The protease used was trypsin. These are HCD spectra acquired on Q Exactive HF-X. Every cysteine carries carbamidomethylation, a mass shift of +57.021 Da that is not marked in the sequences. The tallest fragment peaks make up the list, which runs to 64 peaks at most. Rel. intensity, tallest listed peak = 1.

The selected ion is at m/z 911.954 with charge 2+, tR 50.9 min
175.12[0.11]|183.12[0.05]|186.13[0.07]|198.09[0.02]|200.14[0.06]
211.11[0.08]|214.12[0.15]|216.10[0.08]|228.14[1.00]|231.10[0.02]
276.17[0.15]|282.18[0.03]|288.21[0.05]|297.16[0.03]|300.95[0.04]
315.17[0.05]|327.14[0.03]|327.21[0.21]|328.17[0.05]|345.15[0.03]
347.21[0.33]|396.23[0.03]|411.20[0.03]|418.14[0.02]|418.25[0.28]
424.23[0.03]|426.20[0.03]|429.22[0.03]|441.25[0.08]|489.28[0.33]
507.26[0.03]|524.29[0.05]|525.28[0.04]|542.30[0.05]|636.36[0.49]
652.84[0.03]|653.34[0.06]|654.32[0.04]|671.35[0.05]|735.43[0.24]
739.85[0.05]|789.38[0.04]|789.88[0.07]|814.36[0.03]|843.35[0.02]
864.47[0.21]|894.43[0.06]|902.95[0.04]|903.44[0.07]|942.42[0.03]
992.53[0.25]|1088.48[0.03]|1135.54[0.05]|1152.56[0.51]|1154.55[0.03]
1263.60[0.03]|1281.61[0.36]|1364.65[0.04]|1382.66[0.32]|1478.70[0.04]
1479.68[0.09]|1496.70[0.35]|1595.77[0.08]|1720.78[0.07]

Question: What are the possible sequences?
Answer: {"INVNTECQEVFAAATR": "99%"}

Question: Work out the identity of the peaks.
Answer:
y1: 175.12
internal-NV-CO: 186.13
internal-NT-H2O: 198.09
a2: 200.14
b2-NH3: 211.11
internal-NV: 214.12
internal-NT: 216.10
b2: 228.14
internal-TE: 231.10
y2: 276.17
internal-VNT-H2O: 297.16
internal-VNT: 315.17
b3: 327.21
internal-NVN: 328.17
internal-NTE: 345.15
y3: 347.21
internal-ECQ: 418.14
y4: 418.25
b4-NH3: 424.23
internal-NVNT: 429.22
b4: 441.25
y5: 489.28
b5-H2O: 524.29
b5-NH3: 525.28
b5: 542.30
y6: 636.36
b6-H2O: 653.34
b6-NH3: 654.32
b6: 671.35
y7: 735.43
y13-H2O²⁺: 739.85
y14-H2O²⁺: 789.38
y14-NH3²⁺: 789.88
b7-NH3: 814.36
y8: 864.47
p-H2O²⁺: 902.95
p-NH3²⁺: 903.44
b8-NH3: 942.42
y9: 992.53
b9: 1088.48
y10-NH3: 1135.54
y10: 1152.56
y11-H2O: 1263.60
y11: 1281.61
y12-H2O: 1364.65
y12: 1382.66
y13-H2O: 1478.70
y13-NH3: 1479.68
y13: 1496.70
y14: 1595.77

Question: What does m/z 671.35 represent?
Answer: m/z 671.35 represents b6, namely the first 6 residues (INVNTE), charge 1+.